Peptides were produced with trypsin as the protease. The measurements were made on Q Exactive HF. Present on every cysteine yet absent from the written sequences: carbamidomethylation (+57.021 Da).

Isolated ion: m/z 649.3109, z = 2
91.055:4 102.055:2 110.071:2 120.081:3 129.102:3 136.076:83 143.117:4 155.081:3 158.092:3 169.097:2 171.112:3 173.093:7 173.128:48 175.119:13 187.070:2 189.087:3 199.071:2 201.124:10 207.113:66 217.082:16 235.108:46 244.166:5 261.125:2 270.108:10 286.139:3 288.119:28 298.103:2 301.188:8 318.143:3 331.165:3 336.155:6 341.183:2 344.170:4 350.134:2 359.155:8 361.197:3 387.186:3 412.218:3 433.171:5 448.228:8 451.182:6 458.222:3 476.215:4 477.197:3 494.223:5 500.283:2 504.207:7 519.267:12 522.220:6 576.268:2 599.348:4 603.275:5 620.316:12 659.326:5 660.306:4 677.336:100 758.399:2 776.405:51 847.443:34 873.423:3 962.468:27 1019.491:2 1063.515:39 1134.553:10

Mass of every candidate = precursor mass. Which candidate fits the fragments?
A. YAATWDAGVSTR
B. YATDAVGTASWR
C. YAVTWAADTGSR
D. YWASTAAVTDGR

Answer: B
Matches among the b and y ions: 4 for A, 15 for B, 4 for C and 2 for D.

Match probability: 99%
Fragment matches: {"677.336": "y6", "136.076": "immonium Y", "207.113": "a2", "776.405": "y7", "235.108": "b2", "1063.515": "y10", "847.443": "y8", "288.119": "internal-ATD", "962.468": "y9", "217.082": "internal-TD", "175.119": "y1", "620.316": "y5", "519.267": "y4", "270.108": "internal-ATD-18", "1134.553": "y11", "448.228": "y3", "359.155": "internal-ATDA", "504.207": "b5-18", "173.093": "internal-AT", "336.155": "b3", "451.182": "b4", "522.220": "b5", "433.171": "b4-18", "659.326": "y6-18", "603.275": "b6-18", "494.223": "a5", "143.117": "internal-AV-28", "344.170": "y2-17", "318.143": "b3-18", "158.092": "y1-17", "286.139": "internal-DAV", "189.087": "internal-TD-28", "387.186": "internal-TDAV", "361.197": "y2", "155.081": "internal-AT-18", "171.112": "internal-AV", "187.070": "internal-DA", "199.071": "internal-TD-18", "758.399": "y7-18"}